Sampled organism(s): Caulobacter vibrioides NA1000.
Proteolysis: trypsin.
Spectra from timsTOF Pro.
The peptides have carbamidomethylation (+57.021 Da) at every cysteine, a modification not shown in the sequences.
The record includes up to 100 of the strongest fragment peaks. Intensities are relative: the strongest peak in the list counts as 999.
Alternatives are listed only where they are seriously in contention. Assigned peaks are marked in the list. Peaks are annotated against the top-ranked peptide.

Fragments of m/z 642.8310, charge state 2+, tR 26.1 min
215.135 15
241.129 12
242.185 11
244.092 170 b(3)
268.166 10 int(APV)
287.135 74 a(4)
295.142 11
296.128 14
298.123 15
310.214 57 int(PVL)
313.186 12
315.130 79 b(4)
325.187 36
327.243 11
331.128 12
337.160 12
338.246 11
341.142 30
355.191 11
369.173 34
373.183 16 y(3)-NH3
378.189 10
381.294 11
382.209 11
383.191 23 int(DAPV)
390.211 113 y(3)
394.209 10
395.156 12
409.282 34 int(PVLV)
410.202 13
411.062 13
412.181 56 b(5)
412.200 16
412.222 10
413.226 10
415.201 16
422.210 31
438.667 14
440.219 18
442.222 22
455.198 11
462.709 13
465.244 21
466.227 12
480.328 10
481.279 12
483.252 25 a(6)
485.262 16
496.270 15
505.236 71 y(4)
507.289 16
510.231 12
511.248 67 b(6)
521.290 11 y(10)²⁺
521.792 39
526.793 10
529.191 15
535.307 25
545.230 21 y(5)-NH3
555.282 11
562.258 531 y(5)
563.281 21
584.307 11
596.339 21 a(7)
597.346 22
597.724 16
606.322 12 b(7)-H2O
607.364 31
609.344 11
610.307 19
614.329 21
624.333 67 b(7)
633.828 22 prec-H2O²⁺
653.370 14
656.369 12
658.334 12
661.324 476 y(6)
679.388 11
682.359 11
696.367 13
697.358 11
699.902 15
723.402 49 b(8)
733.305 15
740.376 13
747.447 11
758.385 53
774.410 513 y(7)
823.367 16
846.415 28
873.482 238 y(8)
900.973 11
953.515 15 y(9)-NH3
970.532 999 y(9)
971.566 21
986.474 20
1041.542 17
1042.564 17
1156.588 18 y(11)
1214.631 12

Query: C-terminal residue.
The residue is arginine (R).

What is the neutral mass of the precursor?
1283.647 Da, i.e. (m/z − 1.00728) × 2.

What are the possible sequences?
1. AGDAPVLVGDNTR (confidence 0.99)

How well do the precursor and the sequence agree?
theoretical_mz=642.8308; error=+0.4 ppm.

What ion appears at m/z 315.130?
The peak at m/z 315.130 belongs to b(4), i.e. the first 4 residues (AGDA), charge 1+.

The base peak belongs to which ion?
The ion y(9) accounts for m/z 970.532: the last 9 residues (PVLVGDNTR), charge 1+.

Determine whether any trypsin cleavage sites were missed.
There are none.